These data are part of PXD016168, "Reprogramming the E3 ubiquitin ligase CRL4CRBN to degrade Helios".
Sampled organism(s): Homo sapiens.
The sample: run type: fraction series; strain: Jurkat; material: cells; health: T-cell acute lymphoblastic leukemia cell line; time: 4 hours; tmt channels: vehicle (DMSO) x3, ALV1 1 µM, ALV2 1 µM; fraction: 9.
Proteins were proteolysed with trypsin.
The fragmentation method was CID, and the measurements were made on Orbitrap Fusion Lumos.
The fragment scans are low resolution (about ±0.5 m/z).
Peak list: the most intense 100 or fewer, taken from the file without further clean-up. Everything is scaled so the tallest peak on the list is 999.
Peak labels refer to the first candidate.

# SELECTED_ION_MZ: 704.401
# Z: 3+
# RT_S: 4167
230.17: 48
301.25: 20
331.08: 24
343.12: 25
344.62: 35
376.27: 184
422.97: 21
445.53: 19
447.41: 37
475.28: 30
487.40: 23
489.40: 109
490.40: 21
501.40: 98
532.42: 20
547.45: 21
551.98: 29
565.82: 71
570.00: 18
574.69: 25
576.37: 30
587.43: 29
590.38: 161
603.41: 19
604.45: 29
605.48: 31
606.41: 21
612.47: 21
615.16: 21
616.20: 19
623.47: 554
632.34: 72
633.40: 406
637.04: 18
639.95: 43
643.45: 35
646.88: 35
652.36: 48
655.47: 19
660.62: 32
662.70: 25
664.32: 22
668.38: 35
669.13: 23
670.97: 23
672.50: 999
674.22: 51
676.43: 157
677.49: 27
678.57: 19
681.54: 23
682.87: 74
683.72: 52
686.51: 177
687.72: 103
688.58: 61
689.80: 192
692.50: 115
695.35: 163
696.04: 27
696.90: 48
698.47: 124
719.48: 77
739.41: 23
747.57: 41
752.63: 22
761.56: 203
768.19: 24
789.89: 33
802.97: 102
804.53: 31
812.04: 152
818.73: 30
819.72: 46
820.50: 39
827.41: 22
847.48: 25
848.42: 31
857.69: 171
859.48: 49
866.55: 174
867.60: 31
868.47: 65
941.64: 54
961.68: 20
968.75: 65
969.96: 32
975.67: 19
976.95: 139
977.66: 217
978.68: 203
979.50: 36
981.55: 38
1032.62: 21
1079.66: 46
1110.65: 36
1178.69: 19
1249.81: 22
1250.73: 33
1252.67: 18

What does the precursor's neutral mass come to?
Result 2110.181 Da; calc: (m/z − 1.00728) × 3.

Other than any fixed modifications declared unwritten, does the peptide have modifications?
Yes - a TMT 6/10/11-plex tag on the N-terminus, a TMT 6/10/11-plex tag on K1 and a TMT 6/10/11-plex tag on K12.

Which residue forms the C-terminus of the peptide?
Lysine (K).

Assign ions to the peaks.
376.27 (y(1)); 489.40 (y(2)); 590.38 (y(3)); 719.48 (y(4)); 866.55 (y(5)); 981.55 (y(6)); 1110.65 (y(7)); 587.43 (b(1)); 501.40 (b(5)^2+); 565.82 (b(6)^2+); 623.47 (b(7)^2+); 696.90 (b(8)^2+); 761.56 (b(9)^2+); 812.04 (b(10)^2+); 868.47 (b(11)^2+); 802.97 (b(10)-18^2+); 698.47 (precursor-18^3+); 490.40 (y(2) M+1); 867.60 (y(5) M+1)

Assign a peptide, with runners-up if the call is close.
{"[+229.1629]-K[+229.1629]TPSEEDFETIK[+229.1629]": 0.99}

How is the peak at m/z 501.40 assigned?
m/z 501.40 corresponds to b(5)^2+, i.e. the first 5 residues (KTPSE), charge 2+.

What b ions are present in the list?
b1, b5, b6, b7, b8, b9, b10 and b11.

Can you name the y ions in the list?
y1, y2, y3, y4, y5, y6 and y7.

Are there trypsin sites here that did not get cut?
Uncut after K1; total 1.